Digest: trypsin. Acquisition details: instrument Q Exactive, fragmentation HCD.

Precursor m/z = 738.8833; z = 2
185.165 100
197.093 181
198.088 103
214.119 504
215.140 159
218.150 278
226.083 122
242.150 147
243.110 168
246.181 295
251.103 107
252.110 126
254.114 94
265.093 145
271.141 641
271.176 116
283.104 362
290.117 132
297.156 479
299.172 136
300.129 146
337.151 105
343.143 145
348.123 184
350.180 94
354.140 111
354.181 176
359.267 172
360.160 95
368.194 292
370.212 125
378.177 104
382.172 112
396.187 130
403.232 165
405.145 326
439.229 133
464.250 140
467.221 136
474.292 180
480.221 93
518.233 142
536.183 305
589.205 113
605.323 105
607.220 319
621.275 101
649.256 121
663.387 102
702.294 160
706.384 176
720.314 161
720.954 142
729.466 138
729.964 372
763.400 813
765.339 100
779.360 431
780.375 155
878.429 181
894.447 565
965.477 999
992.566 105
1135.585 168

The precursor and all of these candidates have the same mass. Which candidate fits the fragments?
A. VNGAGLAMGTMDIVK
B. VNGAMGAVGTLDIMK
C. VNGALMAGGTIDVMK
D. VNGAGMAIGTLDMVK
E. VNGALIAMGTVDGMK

Choice A, VNGAGLAMGTMDIVK. The b and y ions that match come to 11 for A, 3 for B, 6 for C, 7 for D and 3 for E.

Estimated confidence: 99%
Peak annotations:
* 246.181 = y2+
* 359.267 = y3+
* 474.292 = y4+
* 605.323 = y5+
* 706.384 = y6+
* 763.400 = y7+
* 894.447 = y8+
* 965.477 = y9+
* 1135.585 = y11+
* 214.119 = b2+
* 271.141 = b3+
* 197.093 = b2-NH3+
* 254.114 = b3-NH3+
* 382.172 = b5-NH3+
* 242.150 = AGL internal
* 243.110 = NGA internal
* 290.117 = MGT internal
* 299.172 = GAGL internal
* 300.129 = NGAG internal
* 348.123 = TMD internal
* 360.160 = MDI internal
* 405.145 = GTMD internal